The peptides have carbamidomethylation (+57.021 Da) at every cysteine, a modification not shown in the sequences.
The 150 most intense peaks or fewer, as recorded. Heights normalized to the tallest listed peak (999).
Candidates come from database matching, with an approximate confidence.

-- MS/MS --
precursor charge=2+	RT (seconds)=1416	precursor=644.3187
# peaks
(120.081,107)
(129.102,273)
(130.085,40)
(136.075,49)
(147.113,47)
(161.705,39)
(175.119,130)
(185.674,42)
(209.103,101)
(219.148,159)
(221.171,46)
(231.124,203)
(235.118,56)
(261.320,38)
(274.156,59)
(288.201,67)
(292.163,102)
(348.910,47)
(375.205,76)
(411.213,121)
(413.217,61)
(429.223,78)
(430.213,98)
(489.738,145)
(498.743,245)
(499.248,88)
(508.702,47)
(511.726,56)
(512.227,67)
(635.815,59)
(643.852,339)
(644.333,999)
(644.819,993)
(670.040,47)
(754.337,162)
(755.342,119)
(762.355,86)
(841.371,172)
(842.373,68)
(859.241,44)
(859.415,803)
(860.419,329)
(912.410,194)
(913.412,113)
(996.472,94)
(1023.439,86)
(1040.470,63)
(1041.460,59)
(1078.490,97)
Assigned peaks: 136.075: immonium Y; 175.119: y1; 235.118: internal-HP; 274.156: b2-H2O; 288.201: y2; 292.163: b2; 411.213: b3-H2O; 429.223: b3; 430.213: y7++; 489.738: y8-H2O++; 498.743: y8++; 499.248: y8++ isotope; 635.815: p-NH3++; 762.355: y6; 859.415: y7; 860.419: y7 isotope; 996.472: y8
Possible sequences:
1) YKHPSEEELR 0.99
Modified residues: none
Calculated mass: 1286.6255 Da
Intensity explained: 34%
Organism: Homo sapiens
Neutral mass: 1286.623 Da

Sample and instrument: Source species: Homo sapiens. Sample conditions: material: retinal pigment epithelium, organelle-enriched fraction; clinical group: no AMD (Minnesota Grading System stage 1). Digestion enzyme: trypsin. Instrument for these spectra: Orbitrap Fusion Lumos.